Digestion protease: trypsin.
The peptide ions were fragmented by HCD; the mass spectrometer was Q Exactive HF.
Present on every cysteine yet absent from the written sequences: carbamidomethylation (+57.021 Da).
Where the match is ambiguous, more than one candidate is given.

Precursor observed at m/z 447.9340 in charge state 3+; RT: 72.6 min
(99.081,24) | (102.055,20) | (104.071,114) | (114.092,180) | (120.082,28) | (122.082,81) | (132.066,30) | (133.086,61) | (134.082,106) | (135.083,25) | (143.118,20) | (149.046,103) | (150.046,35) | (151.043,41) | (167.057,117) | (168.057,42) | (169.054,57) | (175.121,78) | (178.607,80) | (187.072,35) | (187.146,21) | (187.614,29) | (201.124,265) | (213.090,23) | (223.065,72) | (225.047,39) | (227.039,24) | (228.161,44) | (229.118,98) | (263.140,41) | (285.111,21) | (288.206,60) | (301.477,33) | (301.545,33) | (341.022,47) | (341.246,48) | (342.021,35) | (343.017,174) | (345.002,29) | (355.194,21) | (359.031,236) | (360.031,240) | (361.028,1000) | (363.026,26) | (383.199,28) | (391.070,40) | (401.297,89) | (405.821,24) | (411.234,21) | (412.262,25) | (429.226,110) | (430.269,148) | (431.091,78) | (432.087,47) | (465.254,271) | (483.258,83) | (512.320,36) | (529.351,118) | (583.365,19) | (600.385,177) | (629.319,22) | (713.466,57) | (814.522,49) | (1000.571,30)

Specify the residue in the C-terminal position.
Arginine, symbol R.

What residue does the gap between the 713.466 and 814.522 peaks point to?
The spacing of 101.056 matches threonine (T), whose residue mass is 101.048.

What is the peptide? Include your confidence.
DLLGETLAQLIR, probability 0.99

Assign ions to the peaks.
{"102.055": "immonium E", "175.121": "y1", "201.124": "a2", "229.118": "b2", "288.206": "y2", "401.297": "y3", "512.320": "y4-17", "529.351": "y4", "583.365": "y5-17", "600.385": "y5", "629.319": "b6", "713.466": "y6", "814.522": "y7", "1000.571": "y9"}

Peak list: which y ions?
y1, y2, y3, y4, y5, y6, y7 and y9.

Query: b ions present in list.
b2 and b6.